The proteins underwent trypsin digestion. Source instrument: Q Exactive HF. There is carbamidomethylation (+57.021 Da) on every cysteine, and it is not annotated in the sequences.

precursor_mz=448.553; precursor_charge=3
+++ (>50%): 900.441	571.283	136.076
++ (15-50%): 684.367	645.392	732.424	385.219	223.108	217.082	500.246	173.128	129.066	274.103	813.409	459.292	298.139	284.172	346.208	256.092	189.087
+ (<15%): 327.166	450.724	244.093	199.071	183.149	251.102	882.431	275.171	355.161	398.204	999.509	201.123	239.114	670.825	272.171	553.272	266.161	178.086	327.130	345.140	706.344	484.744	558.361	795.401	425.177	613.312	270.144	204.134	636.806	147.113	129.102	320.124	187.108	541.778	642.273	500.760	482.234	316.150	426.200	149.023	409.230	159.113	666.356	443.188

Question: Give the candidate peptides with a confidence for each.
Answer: {"AGDTVSEIADTHK": "99%"}

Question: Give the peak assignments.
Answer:
129.066: b2
129.102: y1-H2O
147.113: y1
159.113: int VS-CO
173.128: int TV-CO
187.108: int VS
189.087: int DT-CO
199.071: int DT-H2O
201.123: int TV
217.082: int DT
239.114: int TH
244.093: b3
256.092: int GDT-H2O
266.161: y2-H2O
274.103: int GDT
284.172: y2
298.139: int DTV-H2O
316.150: int DTV
327.130: b4-H2O
345.140: b4
385.219: y3
398.204: y7-H2O^2
425.177: int ADTH
426.200: b5-H2O
450.724: y8^2
482.234: y4-H2O
500.246: y4
541.778: y10-H2O^2
553.272: y5-H2O
571.283: y5
636.806: y12^2
642.273: b7-H2O
666.356: y6-H2O
684.367: y6
795.401: y7-H2O
813.409: y7
882.431: y8-H2O
900.441: y8
999.509: y9

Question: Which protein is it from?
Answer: LysM domain-containing protein (RI555_03735, A0AAW8WAW5, Lactiplantibacillus pentosus), residues 33 to 45 (other genes whose proteins hold it: 9).

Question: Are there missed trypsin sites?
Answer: None present.

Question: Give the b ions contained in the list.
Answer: b2, b3 and b4.